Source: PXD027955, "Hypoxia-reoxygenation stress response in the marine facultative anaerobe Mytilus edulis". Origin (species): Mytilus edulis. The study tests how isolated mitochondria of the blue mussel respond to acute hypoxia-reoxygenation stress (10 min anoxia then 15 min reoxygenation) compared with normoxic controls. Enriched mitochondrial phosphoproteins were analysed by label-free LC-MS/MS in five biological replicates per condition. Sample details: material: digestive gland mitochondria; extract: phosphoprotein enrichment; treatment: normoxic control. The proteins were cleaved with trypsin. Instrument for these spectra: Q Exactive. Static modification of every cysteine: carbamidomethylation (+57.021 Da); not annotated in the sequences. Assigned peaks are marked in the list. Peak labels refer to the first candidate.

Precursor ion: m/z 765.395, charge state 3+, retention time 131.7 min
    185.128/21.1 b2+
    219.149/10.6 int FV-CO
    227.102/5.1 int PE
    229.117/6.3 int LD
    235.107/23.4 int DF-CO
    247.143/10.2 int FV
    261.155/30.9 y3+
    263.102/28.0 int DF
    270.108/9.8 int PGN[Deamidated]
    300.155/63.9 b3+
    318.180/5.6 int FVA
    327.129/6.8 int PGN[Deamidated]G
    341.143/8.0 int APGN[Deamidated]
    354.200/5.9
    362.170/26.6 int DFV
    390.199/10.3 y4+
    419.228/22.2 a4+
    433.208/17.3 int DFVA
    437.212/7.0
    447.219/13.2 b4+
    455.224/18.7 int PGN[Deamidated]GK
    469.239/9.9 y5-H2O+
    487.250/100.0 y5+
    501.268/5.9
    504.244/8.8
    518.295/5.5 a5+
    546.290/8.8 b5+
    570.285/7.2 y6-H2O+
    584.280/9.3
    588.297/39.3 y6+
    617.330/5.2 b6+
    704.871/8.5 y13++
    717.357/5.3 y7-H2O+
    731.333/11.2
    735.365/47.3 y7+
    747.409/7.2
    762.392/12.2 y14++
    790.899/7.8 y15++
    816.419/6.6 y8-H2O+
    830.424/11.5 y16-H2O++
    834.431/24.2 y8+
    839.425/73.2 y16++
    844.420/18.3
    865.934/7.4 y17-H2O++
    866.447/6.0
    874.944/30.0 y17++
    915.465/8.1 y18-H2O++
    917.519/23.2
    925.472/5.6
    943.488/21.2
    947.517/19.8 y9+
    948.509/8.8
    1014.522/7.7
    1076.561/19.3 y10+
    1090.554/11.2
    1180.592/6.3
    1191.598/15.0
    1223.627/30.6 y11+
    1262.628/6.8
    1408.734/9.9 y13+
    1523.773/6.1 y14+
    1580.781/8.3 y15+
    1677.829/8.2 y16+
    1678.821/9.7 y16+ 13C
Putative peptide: ALDFVAPGN[Deamidated]GKFELVFTPEGGK (high)
Mods: deamidation on N9
Elemental formula: C107H160N24O32
Explained intensity: 82%
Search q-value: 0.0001
Source protein: Isocitrate dehydrogenase [NADP] (MEDL_67662, A0A8S3VHW6)
Position in protein: 179-200